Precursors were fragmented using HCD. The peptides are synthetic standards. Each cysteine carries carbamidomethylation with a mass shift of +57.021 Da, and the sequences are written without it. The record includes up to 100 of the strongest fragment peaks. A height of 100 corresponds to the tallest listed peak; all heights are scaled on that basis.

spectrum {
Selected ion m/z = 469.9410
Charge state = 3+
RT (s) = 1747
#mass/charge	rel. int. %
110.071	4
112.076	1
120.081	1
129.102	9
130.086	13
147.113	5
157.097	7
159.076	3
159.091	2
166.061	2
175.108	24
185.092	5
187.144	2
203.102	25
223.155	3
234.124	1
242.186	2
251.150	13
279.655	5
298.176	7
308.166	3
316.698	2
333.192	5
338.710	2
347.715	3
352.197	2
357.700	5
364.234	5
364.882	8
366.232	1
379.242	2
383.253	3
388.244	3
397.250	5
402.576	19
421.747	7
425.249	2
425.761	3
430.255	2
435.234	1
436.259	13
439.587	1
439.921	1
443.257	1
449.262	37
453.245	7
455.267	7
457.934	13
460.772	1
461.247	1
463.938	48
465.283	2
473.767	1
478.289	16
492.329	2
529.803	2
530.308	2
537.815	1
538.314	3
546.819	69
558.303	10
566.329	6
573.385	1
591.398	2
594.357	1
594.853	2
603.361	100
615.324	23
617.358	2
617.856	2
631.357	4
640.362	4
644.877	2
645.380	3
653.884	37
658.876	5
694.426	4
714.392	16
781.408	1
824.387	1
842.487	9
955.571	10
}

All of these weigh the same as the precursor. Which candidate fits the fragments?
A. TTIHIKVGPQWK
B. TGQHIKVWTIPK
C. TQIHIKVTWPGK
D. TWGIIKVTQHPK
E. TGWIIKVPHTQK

A: TTIHIKVGPQWK. In terms of matched b and y ions, the counts are 25 for A, 5 for B, 3 for C, 3 for D and 4 for E.

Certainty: 0.99
Peak identities:
y1	147.113
y2	333.192
y3	461.247
y4	558.303
y4++	279.655
y5	615.324
y5++	308.166
y6	714.392
y6++	357.700
y7	842.487
y7++	421.747
y8	955.571
y8++	478.289
y9++	546.819
y9+++	364.882
y10++	603.361
y10+++	402.576
y11++	653.884
y11+++	436.259
b2	203.102
b4	453.245
b5	566.329
b6	694.426
b6++	347.715
b7++	397.250
b8++	425.761
b10++	538.314
b11++	631.357
y1-H2O	129.102
y1-NH3	130.086
y10-NH3++	594.853
y11-H2O++	644.877
b2-H2O	185.092
b3-H2O	298.176
b4-H2O	435.234
b6-H2O++	338.710
b7-H2O++	388.244
b9-H2O++	465.283
b10-NH3++	529.803
a2	175.108
a4	425.249
prec-H2O+++	463.938
int. VG	157.097
int. IH-CO	223.155
int. IK	242.186
int. IH	251.150
int. TIH	352.197
int. IHI	364.234
int. HIK	379.242
int. IHIK	492.329
imm. H	110.071
imm. W	159.091
y11-H2O++ isotope	645.380